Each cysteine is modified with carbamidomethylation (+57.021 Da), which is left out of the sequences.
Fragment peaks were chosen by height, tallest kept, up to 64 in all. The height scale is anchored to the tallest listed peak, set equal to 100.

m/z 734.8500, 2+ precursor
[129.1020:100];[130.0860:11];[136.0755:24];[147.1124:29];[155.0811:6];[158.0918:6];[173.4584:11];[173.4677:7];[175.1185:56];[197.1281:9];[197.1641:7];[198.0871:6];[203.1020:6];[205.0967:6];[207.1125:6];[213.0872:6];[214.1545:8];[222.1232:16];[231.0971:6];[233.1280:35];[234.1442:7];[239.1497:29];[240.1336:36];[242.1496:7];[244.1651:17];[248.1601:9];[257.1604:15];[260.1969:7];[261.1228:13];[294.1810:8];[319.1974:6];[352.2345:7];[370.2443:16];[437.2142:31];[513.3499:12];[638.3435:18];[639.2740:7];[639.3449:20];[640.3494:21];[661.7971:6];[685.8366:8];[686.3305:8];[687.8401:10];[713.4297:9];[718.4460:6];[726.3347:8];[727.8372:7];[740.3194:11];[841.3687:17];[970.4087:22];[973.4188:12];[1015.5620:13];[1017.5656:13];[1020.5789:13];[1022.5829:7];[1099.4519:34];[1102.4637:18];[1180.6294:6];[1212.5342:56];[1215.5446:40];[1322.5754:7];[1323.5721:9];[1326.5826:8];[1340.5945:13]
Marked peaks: y1 +R = 175.1185, y3 +FD = 437.2142, y5 +SD = 639.2740, y6 +T = 740.3194, y7 +T = 841.3687, y8 +E = 970.4087, y9 +E = 1099.4519, y10 +I = 1212.5342, y11 +Q = 1340.5945, b2 +KQ = 257.1604, b3 +I = 370.2443, y1-NH3 = 158.0918, y11-H2O = 1322.5754, y11-NH3 = 1323.5721, y11-H2O++ = 661.7971, b2-H2O = 239.1497, b2-NH3 = 240.1336, b3-H2O = 352.2345, parent-NH3++ = 726.3347
Candidate peptides:
- KQIEETTSDFDR (prob. 99%)
Mods: none; Mass error: +0.9 ppm; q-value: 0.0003; Stretches of unproven order: S8-D9, F10-D11

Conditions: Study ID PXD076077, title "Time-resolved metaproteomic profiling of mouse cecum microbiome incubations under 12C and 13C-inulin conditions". The protease here was trypsin. Acquisition details: instrument Orbitrap Fusion, fragmentation HCD.